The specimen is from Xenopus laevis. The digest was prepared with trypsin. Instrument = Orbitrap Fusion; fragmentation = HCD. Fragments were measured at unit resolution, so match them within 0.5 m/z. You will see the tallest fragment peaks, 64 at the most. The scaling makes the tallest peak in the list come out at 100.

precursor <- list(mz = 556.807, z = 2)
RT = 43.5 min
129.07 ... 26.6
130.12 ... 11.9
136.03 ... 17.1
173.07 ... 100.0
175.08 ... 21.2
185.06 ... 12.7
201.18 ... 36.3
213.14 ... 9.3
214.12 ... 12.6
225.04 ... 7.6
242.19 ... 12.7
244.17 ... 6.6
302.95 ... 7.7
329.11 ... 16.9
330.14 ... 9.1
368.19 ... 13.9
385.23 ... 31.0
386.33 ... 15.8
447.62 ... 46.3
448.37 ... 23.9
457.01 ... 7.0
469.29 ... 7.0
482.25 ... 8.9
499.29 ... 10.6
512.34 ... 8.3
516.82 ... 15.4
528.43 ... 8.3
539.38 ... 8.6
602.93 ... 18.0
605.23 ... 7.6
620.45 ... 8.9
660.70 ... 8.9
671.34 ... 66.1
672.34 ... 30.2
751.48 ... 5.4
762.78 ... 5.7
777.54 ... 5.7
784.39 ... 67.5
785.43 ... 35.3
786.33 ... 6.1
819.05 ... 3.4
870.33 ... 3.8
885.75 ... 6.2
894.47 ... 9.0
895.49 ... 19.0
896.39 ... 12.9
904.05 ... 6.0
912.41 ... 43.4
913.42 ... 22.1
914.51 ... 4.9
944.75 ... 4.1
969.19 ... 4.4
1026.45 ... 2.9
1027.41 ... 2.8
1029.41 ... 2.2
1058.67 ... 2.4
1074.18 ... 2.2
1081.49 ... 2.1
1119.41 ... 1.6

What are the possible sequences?
SLQLDGNPLR
ID confidence: 0.99
Competing matches: n/a

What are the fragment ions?
175.08 y1 | 385.23 y3 | 499.29 y4 | 671.34 y6 | 784.39 y7 | 912.41 y8 | 457.01 y8^2+ | 201.18 b2 | 329.11 b3 | 368.19 y3-NH3 | 482.25 y4-NH3 | 894.47 y8-H2O | 895.49 y8-NH3 | 173.07 a2 | 672.34 y6 isotope | 785.43 y7 isotope | 896.39 y8-NH3 isotope | 913.42 y8 isotope

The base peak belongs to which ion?
Peak m/z 173.07 -> a2: the first 2 residues (SL), charge 1+, minus CO.

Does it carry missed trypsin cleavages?
No site was missed.